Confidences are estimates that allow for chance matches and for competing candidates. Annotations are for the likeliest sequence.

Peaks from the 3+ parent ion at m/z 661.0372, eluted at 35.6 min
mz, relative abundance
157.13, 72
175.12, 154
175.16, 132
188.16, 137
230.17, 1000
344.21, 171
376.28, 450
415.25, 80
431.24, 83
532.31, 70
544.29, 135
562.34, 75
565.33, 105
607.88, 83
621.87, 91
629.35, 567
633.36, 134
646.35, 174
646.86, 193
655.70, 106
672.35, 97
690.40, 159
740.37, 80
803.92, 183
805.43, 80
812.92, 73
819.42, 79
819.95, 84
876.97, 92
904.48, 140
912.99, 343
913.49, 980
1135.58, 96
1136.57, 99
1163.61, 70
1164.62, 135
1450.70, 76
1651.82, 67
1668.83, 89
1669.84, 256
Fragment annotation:
y1 376.28
y3 562.34
y4 690.40
y5 805.43
b1 344.21
b2 415.25
b3 544.29
b4 672.35
b5 819.42
b7++ 646.35
cleaved tag 230.17
b7++ iso1 646.86
Leading candidate: [TMT6plex]-NAEQFK[TMT6plex]DQADK[TMT6plex]
Estimated confidence: 0.99
Competing matches: nothing close
Modified residues: a TMT 6/10/11-plex tag on the N-terminus, a TMT 6/10/11-plex tag on K6 and a TMT 6/10/11-plex tag on K11; Chemical formula: C78[13C]12H144N19[15N]3O27; Theoretical neutral mass: 1980.0885 Da; Error: +0.6 ppm; Explained intensity: 37%; Source protein: Myosin-9 (Myh9, Q8VDD5); Position in protein: 1857-1867; Species: Mus musculus; Precursor neutral mass: 1980.090 Da

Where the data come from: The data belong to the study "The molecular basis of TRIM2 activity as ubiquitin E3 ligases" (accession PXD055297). The study covers Homo sapiens and Mus musculus. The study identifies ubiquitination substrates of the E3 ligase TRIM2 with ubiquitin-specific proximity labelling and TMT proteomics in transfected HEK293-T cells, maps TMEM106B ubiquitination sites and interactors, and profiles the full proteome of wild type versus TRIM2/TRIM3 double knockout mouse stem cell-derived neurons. Conditions of this sample: method: TMT isobaric labelling, high pH reversed-phase fractionation, nanoLC-MS/MS DDA; fraction: fraction 11. The proteins were cleaved with trypsin. Fragmentation used: HCD.